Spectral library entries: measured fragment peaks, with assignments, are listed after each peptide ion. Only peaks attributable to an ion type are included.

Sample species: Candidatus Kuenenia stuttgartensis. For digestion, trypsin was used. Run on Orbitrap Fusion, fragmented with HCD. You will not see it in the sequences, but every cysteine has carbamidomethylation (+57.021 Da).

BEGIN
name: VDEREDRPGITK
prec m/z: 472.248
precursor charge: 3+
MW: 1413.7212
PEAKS
(1037.469; 8)[b9-NH3] (883.396; 5)[b7-NH3] (744.320; 16)[b6] (658.337; 31)[y11^2] (649.825; 19)[y11-NH3^2] (649.332; 7)[y11-H2O^2]
(634.819; 41)[b11^2] (629.292; 12)[b5] (625.813; 24)[b11-H2O^2] (601.297; 7)[a5] (600.824; 26)[y10^2] (592.312; 10)[y10-NH3^2]
(591.818; 6)[y10-H2O^2] (584.294; 44)[b10^2] (536.303; 4)[y9^2] (530.224; 12)[int. DERE] (527.752; 32)[b9^2] (515.322; 11)[y5]
(500.249; 4)[b4] (466.581; 10)[precursor-H2O^3 iso1] (466.246; 9)[precursor-H2O^3] (450.715; 19)[b7^2] (400.885; 100)[y10^3] (393.729; 20)[y7^2]
(357.870; 4)[y9^3] (336.215; 11)[y6^2] (248.162; 21)[y2] (230.151; 10)[y2-H2O] (215.104; 10)[b2] (187.109; 6)[a2]
(147.114; 46)[y1] (130.087; 54)[y1-NH3] (129.103; 63)[y1-H2O]
END
Conf.: 99%

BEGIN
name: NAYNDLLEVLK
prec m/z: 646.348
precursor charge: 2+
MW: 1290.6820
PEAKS
(1106.614; 81)[y9] (943.550; 92)[y8] (926.523; 10)[y8-NH3] (829.507; 37)[y7] (714.479; 24)[y6] (601.395; 33)[y5]
(488.310; 26)[y4] (471.247; 8)[int. DLLE] (470.299; 6)[y4-H2O] (456.247; 8)[int. NDLL] (455.288; 6)[int. LLEV] (393.142; 9)[int. YND]
(359.267; 22)[y3] (349.152; 34)[b3] (343.163; 11)[int. NDL] (342.204; 11)[int. DLL] (332.126; 8)[b3-NH3] (331.141; 8)[b3-H2O]
(278.115; 6)[int. YN] (260.198; 19)[y2] (229.119; 6)[int. DL] (186.088; 59)[b2] (158.093; 100)[a2] (147.114; 12)[y1]
(136.076; 63)[immonium Y] (129.103; 8)[y1-H2O]
END
Conf.: 99%

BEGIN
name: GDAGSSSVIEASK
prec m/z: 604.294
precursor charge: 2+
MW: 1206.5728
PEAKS
(1035.536; 22)[y11] (964.499; 99)[y10] (946.488; 16)[y10-H2O] (907.478; 67)[y9] (820.445; 100)[y8] (733.413; 64)[y7]
(646.380; 31)[y6] (547.311; 54)[y5] (434.226; 48)[y4] (416.216; 15)[y4-H2O] (305.183; 32)[y3] (301.116; 16)[b4]
(244.094; 29)[b3] (234.146; 27)[y2] (216.099; 19)[a3] (173.057; 28)[b2] (147.114; 30)[y1] (145.062; 16)[a2]
(130.087; 26)[y1-NH3] (129.103; 27)[y1-H2O]
END
Conf.: 99%

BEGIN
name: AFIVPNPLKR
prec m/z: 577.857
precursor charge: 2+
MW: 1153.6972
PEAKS
(936.604; 15)[y8] (823.519; 22)[y7] (724.450; 100)[y6] (707.424; 3)[y6-NH3] (627.397; 3)[y5] (550.338; 1)[int. PNPLK]
(542.340; 2)[y9^2] (513.353; 7)[y4] (496.327; 1)[y4-NH3] (468.805; 2)[y8^2] (460.294; 3)[y8-NH3^2] (431.267; 2)[b4]
(412.263; 7)[y7^2] (403.272; 2)[a4] (362.729; 16)[y6^2] (332.199; 30)[b3] (261.161; 7)[int. FI] (233.166; 7)[int. FI-CO]
(219.114; 31)[b2] (213.161; 2)[int. IV] (212.104; 3)[int. PN] (191.119; 13)[a2] (185.166; 4)[int. IV-CO] (175.120; 4)[y1]
(120.081; 7)[immonium F]
END
Conf.: 99%